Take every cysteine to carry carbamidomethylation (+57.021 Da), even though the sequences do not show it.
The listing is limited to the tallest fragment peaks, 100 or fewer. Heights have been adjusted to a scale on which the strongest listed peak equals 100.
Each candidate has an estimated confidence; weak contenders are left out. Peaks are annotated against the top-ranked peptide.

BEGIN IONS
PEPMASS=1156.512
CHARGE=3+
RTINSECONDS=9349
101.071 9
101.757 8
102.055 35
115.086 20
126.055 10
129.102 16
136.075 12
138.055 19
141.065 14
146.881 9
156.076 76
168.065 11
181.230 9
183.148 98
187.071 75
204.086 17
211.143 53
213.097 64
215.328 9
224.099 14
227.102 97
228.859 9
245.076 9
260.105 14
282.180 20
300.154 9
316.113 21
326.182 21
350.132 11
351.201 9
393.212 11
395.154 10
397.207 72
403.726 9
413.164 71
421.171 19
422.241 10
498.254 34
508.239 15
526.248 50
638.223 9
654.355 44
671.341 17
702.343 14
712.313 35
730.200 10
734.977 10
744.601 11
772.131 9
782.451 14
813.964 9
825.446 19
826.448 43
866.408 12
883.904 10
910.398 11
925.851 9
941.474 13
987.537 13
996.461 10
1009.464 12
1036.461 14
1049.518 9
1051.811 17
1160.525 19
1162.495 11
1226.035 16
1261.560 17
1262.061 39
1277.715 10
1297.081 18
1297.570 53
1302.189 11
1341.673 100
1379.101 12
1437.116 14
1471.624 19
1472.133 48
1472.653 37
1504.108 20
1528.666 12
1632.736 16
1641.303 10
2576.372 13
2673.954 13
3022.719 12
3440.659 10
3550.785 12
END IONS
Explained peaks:
156.076,y1+ +H
213.097,y2+ +G
326.182,y3+ +L
654.355,y7+
782.451,y8+ +K
1341.673,y13+
671.341,y13++
1632.736,y15+ +CM
866.408,y16++ +V
1160.525,y21++
1226.035,y22++ +M
1261.560,y23++ +A
1297.081,y24++ +A
187.071,b2+ +AD
316.113,b3+ +E
413.164,b4+ +P
526.248,b5+ +I
712.313,b7+ +AD
395.154,b4-H2O+
508.239,b5-H2O+
498.254,a5+
282.180,int(PIA)
300.154,int(IAD)
350.132,int(ADY)
397.207,int(PIAD)
421.171,int(ADYA)
101.071,immonium Q
102.055,immonium E
136.075,immonium Y
1262.061,y23++ isotope
Sequences that fit:
  ADEPIADYAAMDDVMQVCMPEEGFKGTGLLGH: 99%
Calculated monoisotopic mass: 3466.5190 Da | Intensity explained: 48% | Bonds covered: 17 of 31 | From protein: Ubiquitin carboxyl-terminal hydrolase 48 (USP48, Q86UV5) | Protein positions: 1004-1035 | Organism: Homo sapiens | Order not fixed by the main ion series: A1-D2, A6-D7, D12-Q16, C18-M19, P20-F24, G26-L29

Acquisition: organism=Homo sapiens. The sample: method: strong cation exchange fractionation; extract: strong cation exchange peptide fraction; fraction: SCX fraction 4. The peptide ions were fragmented by HCD.